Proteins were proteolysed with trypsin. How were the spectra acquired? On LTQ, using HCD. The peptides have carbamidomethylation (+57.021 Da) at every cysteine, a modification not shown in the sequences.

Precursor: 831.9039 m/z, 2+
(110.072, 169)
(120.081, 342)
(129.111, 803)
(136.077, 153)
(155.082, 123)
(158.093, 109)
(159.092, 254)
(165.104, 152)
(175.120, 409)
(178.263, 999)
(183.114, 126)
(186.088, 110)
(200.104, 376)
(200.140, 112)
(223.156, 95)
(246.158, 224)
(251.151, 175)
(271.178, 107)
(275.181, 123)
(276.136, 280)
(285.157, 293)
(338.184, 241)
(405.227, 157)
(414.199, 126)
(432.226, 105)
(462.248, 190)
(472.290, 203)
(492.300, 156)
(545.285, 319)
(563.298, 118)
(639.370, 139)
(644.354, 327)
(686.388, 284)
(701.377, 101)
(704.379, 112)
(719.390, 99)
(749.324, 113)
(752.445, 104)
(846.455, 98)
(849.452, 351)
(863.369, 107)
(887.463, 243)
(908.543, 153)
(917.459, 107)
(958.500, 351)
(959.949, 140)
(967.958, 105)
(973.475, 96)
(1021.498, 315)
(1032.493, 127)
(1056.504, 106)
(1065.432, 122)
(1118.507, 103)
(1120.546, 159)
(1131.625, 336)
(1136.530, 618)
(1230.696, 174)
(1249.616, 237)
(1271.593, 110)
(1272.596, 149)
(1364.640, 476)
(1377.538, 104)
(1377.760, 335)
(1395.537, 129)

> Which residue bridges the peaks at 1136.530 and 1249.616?
They sit 113.086 apart, and that matches leucine or isoleucine (L/I) (residue mass 113.084).

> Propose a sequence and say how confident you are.
GAAVDIDGDYPETLAR
Conf.: near certain

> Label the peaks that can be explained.
136.08 → Y immonium
158.09 → y1-NH3+
175.12 → y1+
200.10 → b3+
246.16 → y2+
414.20 → b5+
686.39 → y6+
849.45 → y7+
1021.50 → y9+
1118.51 → y10-H2O+
1136.53 → y10+
1249.62 → y11+
1364.64 → y12+

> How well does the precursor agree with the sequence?
The calculated value is m/z 831.9021, and the resulting error is +2.1 ppm.